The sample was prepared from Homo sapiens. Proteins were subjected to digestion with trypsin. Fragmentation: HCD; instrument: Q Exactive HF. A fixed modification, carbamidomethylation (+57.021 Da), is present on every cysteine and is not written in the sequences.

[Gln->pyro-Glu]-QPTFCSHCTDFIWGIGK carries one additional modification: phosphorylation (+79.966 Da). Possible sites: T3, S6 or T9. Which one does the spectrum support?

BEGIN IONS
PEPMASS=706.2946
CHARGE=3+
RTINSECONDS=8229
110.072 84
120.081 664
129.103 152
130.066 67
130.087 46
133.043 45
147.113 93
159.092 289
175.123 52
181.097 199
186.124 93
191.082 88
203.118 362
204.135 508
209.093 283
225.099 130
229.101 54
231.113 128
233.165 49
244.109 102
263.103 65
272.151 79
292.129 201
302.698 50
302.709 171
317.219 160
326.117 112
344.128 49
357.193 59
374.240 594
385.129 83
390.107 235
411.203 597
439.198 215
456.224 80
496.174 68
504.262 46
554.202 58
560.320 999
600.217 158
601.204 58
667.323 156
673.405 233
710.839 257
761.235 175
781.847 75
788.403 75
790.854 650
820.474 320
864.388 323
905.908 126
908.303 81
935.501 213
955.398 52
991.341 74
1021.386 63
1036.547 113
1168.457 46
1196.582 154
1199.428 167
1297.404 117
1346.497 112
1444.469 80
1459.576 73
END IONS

The observation of y(12)²⁺ at 710.839, y(13)²⁺ at 790.854 and y(14)²⁺ at 864.388 is consistent with T3 and inconsistent with S6. When tested against y(12)²⁺ at 710.839, y(13)²⁺ at 790.854 and y(14)²⁺ at 864.388, the placement at T3 holds and the placement at T9 does not. The modified site is T3, giving [Gln->pyro-Glu]-QPT[Phospho]FCSHCTDFIWGIGK.

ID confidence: 99%
Peak labels: y(5) at 560.320, F immonium at 120.081, y(13)²⁺ at 790.854, y(4) at 374.240, y(2) at 204.135, y(14)²⁺ at 864.388, y(7) at 820.474, W immonium at 159.092, b(2) at 209.093, y(12)²⁺ at 710.839, b(3) at 390.107, y(6) at 673.405, b(4)-H3PO4 at 439.198, y(8) at 935.501, b(3)-H3PO4 at 292.129, a(2) at 181.097, b(10)-H3PO4 at 1199.428, y(3) at 317.219, b(10)-H3PO4²⁺ at 600.217, y(11)²⁺ at 667.323, y(10) at 1196.582, y(1)-H2O at 129.103, SH internal at 225.099, y(15)-H3PO4²⁺ at 905.908, b(10) at 1297.404, y(9) at 1036.547, b(11)-H3PO4 at 1346.497, WG internal at 244.109, y(2)-H2O at 186.124, y(1) at 147.113, b(2)-H2O at 191.082, H immonium at 110.072, CSH internal at 385.129, b(11) at 1444.469, y(5)-NH3²⁺ at 272.151, y(13)-H2O²⁺ at 781.847, b(12)-H3PO4 at 1459.576, DF internal at 263.103, IWG internal at 357.193, y(1)-NH3 at 130.087, FIWG internal at 504.262, C(cam) immonium at 133.043